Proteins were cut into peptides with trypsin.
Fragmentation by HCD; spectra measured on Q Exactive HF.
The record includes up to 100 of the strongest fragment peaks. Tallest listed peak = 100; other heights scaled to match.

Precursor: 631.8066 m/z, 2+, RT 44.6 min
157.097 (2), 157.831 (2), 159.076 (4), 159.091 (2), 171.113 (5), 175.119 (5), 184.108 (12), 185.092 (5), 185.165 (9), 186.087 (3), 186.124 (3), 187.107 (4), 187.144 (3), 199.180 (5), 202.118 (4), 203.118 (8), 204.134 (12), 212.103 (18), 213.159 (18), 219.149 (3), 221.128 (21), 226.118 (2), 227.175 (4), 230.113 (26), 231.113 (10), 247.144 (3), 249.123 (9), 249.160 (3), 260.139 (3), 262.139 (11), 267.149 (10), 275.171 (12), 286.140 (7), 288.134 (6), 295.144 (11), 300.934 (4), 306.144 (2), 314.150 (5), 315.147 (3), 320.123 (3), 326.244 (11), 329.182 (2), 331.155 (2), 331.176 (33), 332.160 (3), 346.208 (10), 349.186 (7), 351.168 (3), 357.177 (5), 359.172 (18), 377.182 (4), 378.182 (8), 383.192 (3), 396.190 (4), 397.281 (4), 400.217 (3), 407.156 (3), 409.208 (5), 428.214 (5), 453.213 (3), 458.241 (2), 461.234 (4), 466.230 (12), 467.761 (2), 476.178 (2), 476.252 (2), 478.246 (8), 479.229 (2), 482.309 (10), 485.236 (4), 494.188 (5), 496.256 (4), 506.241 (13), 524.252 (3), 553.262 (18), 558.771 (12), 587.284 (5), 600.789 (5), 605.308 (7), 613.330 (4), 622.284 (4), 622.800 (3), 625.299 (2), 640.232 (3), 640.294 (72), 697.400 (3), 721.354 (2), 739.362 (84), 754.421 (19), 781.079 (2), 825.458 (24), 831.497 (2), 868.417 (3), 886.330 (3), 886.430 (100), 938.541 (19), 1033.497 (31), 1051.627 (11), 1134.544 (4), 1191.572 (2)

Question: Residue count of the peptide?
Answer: 12 residues in total.

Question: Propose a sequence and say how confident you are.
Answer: AGTFFVSSGFDK - 99%

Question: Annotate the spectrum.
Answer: 262.139 (y2), 409.208 (y3), 466.230 (y4), 553.262 (y5), 640.294 (y6), 739.362 (y7), 886.430 (y8), 1033.497 (y9), 1134.544 (y10), 1191.572 (y11), 230.113 (b3), 377.182 (b4), 524.252 (b5), 622.284 (y6-H2O), 721.354 (y7-H2O), 868.417 (y8-H2O), 558.771 (y10-H2O++), 587.284 (y11-H2O++), 212.103 (b3-H2O), 359.172 (b4-H2O), 506.241 (b5-H2O), 605.308 (b6-H2O), 202.118 (a3), 349.186 (a4), 496.256 (a5), 622.800 (parent-H2O++), 159.076 (int. GT), 187.107 (int. VS), 219.149 (int. FV-CO), 221.128 (int. TF-CO), 231.113 (int. TF-H2O), 247.144 (int. FV), 249.123 (int. TF), 267.149 (int. FF-CO), 288.134 (int. GTF-H2O), 295.144 (int. FF), 306.144 (int. GTF), 320.123 (int. GFD), 378.182 (int. TFF-H2O), 396.190 (int. TFF), 407.156 (int. SGFD), 453.213 (int. GTFF)

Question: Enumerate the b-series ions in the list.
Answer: b3, b4 and b5.

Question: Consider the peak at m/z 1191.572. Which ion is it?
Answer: The ion at m/z 1191.572 is y11, corresponding to the last 11 residues (GTFFVSSGFDK), charge 1+.

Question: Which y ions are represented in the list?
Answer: y2, y3, y4, y5, y6, y7, y8, y9, y10 and y11.

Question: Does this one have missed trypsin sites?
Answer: Missed sites: 0.